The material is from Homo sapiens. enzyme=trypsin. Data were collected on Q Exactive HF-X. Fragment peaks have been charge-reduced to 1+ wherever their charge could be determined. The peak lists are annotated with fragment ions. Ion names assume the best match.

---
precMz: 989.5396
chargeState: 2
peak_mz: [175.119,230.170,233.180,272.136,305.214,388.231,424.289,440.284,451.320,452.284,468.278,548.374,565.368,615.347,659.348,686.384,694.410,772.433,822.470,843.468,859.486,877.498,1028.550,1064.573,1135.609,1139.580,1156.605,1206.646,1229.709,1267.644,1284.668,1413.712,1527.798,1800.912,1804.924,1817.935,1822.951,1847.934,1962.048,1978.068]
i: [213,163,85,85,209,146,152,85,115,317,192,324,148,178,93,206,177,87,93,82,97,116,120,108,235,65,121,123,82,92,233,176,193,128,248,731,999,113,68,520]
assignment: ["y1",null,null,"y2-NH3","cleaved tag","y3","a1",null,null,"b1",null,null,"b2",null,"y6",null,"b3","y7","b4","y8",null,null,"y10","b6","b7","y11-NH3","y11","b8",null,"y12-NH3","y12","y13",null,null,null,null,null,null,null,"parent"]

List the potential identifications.
(+304.21)-FLEQQNAALAAEVNR, firm, 99%

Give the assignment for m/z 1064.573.
mz=1064.573; ion=b6; description=the first 6 residues (FLEQQN), charge 1+

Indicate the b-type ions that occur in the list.
b1, b2, b3, b4, b6, b7 and b8.

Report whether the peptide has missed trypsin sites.
Count: 0.

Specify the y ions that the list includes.
y1, y3, y6, y7, y8, y10, y11, y12 and y13.